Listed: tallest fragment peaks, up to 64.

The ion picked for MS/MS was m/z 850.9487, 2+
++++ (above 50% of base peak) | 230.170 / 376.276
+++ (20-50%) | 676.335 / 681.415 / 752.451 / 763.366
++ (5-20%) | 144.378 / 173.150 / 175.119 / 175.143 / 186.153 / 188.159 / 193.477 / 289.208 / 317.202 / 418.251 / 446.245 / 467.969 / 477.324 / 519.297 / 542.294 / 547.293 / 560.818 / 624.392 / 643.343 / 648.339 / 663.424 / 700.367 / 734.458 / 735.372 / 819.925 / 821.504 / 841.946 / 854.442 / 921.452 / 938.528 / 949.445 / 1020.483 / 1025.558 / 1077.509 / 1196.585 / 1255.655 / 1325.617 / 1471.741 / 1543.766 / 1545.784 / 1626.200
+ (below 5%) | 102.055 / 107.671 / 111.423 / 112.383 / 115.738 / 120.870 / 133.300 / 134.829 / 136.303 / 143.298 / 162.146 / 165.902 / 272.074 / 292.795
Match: (+229.16)-SETESWAGFTK(+229.16) (confidence 99%)
Modified residues: a TMT 6/10/11-plex tag on the N-terminus and a TMT 6/10/11-plex tag on K11; Formula: C71[13C]8H119N15[15N]2O24; Theoretical neutral mass: 1699.8823 Da; Precursor error: +0.3 ppm; Explained intensity: 68%; Bond coverage: 10 of 10; Protein: Tyrosine-protein phosphatase non-receptor type 13 (PTPN13, A0A8C0MGR5); Protein positions: 1024-1034; Residues the ladder does not order: none
Interpreted peaks:
230.170: whole tag
376.276: y1
681.415: y4
676.335: b4
763.366: b5
752.451: y5
1020.483: b7
477.324: y2
446.245: b2
921.452: a6
1025.558: y7
648.339: a4
317.202: b1
938.528: y6
1077.509: b8
949.445: b6
1255.655: y9
841.946: precursor-H2O^2
624.392: y3
418.251: a2
547.293: b3
289.208: a1
735.372: a5
519.297: a3
1325.617: b10
102.055: immonium E

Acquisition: The sample derives from Canis lupus familiaris. Conditions of this sample: strain: MDCK-II. Digest: trypsin. Instrument for these spectra: Orbitrap Fusion Lumos.